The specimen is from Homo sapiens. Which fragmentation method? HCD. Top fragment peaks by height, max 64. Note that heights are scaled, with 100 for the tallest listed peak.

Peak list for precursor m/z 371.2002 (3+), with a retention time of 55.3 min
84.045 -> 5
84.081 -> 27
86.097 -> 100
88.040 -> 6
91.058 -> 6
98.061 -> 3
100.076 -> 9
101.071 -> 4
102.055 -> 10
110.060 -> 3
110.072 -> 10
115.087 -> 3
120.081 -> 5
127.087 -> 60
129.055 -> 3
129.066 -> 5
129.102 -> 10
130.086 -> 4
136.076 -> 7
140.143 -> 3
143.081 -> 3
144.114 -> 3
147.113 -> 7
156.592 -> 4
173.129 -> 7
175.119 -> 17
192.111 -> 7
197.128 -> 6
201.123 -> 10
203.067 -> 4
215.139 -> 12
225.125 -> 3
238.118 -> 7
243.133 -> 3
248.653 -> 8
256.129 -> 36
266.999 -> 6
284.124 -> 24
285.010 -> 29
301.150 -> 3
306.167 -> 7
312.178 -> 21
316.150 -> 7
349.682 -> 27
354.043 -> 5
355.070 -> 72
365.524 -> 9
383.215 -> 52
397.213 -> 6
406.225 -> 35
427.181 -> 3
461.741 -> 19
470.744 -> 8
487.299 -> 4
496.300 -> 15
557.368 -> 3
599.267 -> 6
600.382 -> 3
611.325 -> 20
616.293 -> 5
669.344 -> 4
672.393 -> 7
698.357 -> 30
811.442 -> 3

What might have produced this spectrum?
[Carbamyl]-KELSDIAHR
Assignment confidence: secure
Lower-ranked matches: n/a

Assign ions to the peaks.
m/z 175.119: y1+
m/z 312.178: y2+
m/z 156.592: y2++
m/z 383.215: y3+
m/z 192.111: y3++
m/z 496.300: y4+
m/z 248.653: y4++
m/z 611.325: y5+
m/z 306.167: y5++
m/z 698.357: y6+
m/z 349.682: y6++
m/z 811.442: y7+
m/z 406.225: y7++
m/z 470.744: y8++
m/z 301.150: b2+
m/z 616.293: b5+
m/z 461.741: y8-H2O++
m/z 284.124: b2-NH3+
m/z 599.267: b5-NH3+
m/z 144.114: a1+
m/z 365.524: precursor-NH3+++
m/z 173.129: int(LS-CO)
m/z 201.123: int(LS)
m/z 203.067: int(SD)
m/z 215.139: int(EL-CO)
m/z 225.125: int(EL-H2O)
m/z 243.133: int(EL)
m/z 316.150: int(LSD)
m/z 84.045: immonium E-H2O
m/z 84.081: immonium K-NH3
m/z 86.097: immonium L/I
m/z 88.040: immonium D
m/z 102.055: immonium E
m/z 110.072: immonium H

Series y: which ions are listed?
y1, y2, y3, y4, y5, y6, y7 and y8.

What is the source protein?
Fructose-bisphosphate aldolase A (ALDOA, P04075), residues 14 to 22.

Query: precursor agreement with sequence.
The calculated value is m/z 371.2000, and the resulting error is +0.5 ppm.

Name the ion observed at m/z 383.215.
m/z 383.215 is y3+: the last 3 residues (AHR), charge 1+.